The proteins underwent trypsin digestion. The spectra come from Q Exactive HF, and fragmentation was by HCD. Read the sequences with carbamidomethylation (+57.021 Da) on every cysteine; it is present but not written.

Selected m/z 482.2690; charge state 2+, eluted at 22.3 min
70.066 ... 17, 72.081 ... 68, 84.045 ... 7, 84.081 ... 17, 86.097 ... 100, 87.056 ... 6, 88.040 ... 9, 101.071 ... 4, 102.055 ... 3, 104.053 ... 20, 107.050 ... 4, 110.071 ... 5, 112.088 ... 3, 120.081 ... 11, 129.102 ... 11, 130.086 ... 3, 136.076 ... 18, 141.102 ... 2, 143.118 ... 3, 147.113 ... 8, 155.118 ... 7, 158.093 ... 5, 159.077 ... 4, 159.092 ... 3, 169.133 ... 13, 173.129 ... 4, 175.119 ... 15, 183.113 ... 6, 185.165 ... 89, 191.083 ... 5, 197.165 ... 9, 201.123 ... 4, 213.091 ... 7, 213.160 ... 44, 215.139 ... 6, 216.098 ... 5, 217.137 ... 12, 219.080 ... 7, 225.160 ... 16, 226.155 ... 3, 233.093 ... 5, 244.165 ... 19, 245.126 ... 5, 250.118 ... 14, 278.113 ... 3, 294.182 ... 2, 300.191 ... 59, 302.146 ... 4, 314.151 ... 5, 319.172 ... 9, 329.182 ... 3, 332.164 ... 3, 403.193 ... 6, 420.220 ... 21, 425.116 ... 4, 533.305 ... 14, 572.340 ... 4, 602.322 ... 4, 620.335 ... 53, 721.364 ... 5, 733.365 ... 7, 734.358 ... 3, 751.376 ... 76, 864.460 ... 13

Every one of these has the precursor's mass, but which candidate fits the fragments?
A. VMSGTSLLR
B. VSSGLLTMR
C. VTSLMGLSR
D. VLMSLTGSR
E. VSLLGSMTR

Candidate D: VLMSLTGSR. How many b and y ions does each candidate match? 2 for A, 2 for B, 3 for C, 8 for D and 3 for E.

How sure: confident
Assignments:
  72.08 V immonium
  86.10 L/I immonium
  104.05 M immonium
  112.09 R-NH3 immonium
  158.09 y1-NH3+
  159.08 int TG
  173.13 int SL-CO
  175.12 y1+
  183.11 int SL-H2O
  185.17 a2+
  191.08 int MS-CO
  201.12 int SL
  213.16 b2+
  215.14 int LT
  219.08 int MS
  245.13 y2-NH3+
  302.15 y3-NH3+
  314.15 int LMS-H2O
  319.17 y3+
  332.16 int LMS
  403.19 y4-NH3+
  420.22 y4+
  533.31 y5+
  602.32 y6-H2O+
  620.34 y6+
  733.37 y7-H2O+
  751.38 y7+
  864.46 y8+